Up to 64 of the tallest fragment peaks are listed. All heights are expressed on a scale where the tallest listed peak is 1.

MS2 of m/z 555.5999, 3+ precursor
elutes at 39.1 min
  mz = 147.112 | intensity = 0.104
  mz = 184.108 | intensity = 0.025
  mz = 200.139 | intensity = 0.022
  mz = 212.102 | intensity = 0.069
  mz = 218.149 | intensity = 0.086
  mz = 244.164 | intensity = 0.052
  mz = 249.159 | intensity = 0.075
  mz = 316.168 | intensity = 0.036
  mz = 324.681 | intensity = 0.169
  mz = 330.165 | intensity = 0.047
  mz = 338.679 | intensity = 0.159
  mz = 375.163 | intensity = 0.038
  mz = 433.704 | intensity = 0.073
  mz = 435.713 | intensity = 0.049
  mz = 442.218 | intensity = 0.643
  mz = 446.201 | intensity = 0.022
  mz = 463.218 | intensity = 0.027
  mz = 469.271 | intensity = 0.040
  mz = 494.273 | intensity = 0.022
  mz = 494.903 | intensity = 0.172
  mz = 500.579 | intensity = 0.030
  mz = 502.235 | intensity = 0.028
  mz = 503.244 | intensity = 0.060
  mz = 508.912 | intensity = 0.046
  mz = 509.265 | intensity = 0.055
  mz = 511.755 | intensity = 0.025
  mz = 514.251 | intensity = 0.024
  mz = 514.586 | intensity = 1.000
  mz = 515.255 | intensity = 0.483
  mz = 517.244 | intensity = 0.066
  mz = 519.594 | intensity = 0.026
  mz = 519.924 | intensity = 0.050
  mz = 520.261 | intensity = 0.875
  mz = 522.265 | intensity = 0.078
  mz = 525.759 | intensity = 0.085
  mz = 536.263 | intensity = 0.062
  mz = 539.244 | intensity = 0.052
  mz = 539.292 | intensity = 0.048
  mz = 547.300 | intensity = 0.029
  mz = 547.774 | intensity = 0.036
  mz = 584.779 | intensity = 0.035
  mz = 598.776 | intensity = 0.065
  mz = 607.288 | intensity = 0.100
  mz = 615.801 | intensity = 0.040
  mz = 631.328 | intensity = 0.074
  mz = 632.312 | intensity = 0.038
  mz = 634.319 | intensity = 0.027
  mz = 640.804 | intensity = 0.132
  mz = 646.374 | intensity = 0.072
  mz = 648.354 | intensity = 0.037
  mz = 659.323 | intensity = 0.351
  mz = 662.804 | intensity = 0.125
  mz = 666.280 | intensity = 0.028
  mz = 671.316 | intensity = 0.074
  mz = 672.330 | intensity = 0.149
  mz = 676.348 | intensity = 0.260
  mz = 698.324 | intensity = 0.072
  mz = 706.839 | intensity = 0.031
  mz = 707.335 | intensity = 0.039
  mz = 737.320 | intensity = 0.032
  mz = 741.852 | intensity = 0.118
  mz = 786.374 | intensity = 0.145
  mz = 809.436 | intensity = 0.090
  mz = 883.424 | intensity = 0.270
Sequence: [Acetyl]-M[Oxidation]REGIHPNYYQAK, near certain, 98%
Chemical formula: C73H109N21O22S; Error: +0.1 ppm; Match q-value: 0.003; Protein's organism: Enterocloster hominis; Neutral mass: 1663.778 Da; Order taken from the database: M1-H6, Y10-Q11
Annotation:
- y7++, 442.22
- y7, 883.42
- y5, 672.33
- y6, 786.37
- y1, 147.11
- y2, 218.15
- y7-NH3++, 433.70
- y4, 509.27
- int PNY, 375.16
- int PNYYQA, 737.32
- int PNYYQ, 666.28
- y8-NH3++, 502.24
- y2-H2O, 200.14

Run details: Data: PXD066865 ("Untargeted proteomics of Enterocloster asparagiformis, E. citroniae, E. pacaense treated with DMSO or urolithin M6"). The digestion used trypsin. The instrument used was Orbitrap Fusion.